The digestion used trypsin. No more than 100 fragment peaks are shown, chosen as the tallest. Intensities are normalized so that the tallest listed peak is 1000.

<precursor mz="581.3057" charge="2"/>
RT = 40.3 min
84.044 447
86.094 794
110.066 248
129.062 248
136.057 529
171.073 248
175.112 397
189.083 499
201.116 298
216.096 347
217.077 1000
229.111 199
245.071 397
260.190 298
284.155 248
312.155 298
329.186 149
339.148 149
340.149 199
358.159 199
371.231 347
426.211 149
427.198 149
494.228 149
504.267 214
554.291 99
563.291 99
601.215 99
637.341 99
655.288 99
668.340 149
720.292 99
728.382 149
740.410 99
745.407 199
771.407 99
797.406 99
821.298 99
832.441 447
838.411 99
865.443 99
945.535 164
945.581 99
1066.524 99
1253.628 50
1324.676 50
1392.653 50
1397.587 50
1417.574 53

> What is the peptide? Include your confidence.
TDLSQLDELK 99%

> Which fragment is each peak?
84.04 imm(E-H2O)
86.09 imm(L/I)
189.08 a2
216.10 internal-SQ
217.08 b2
260.19 y2
312.16 b3-H2O
329.19 internal-LSQ
340.15 internal-LDE-H2O
358.16 internal-LDE
371.23 y3-H2O
504.27 y4
728.38 y6-NH3
745.41 y6
832.44 y7
945.54 y8

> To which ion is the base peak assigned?
Identity of m/z 217.077: b2 - the first 2 residues (TD), charge 1+.

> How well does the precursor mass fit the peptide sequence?
The expected m/z is 581.3035, making the error +3.8 ppm.

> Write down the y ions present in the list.
y2, y4, y6, y7 and y8.